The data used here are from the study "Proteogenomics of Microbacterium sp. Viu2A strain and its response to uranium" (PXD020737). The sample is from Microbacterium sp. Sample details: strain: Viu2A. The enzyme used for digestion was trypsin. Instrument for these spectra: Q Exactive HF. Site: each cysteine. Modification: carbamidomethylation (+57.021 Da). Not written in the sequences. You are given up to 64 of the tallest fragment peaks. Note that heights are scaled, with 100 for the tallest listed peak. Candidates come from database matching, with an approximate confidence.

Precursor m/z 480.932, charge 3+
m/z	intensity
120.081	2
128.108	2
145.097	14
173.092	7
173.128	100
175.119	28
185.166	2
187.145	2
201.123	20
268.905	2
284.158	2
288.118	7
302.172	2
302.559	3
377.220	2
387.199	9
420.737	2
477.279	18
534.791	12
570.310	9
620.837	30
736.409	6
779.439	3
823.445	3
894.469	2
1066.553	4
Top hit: SLTADLSPLRPDR
Reliability: 99%
Modifications: none
Theoretical neutral mass: 1439.7732 Da
Intensity explained: 92%
Bonds covered: 8 of 12
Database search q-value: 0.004
Measured neutral mass: 1439.774 Da
Interpreted peaks:
120.081	2	?
128.108	2	?
145.097	14	internal TA-CO
173.092	7	internal TA
173.128	100	a2
175.119	28	y1
185.166	2	?
187.145	2	?
201.123	20	b2
268.905	2	?
284.158	2	b3-H2O
288.118	7	internal TAD
302.172	2	b3
302.559	3	?
377.220	2	y6^2
387.199	9	y3
420.737	2	y7^2
477.279	18	y8^2
534.791	12	y9^2
570.310	9	y10^2
620.837	30	y11^2
736.409	6	y6-NH3
779.439	3	?
823.445	3	y7-NH3
894.469	2	?
1066.553	4	?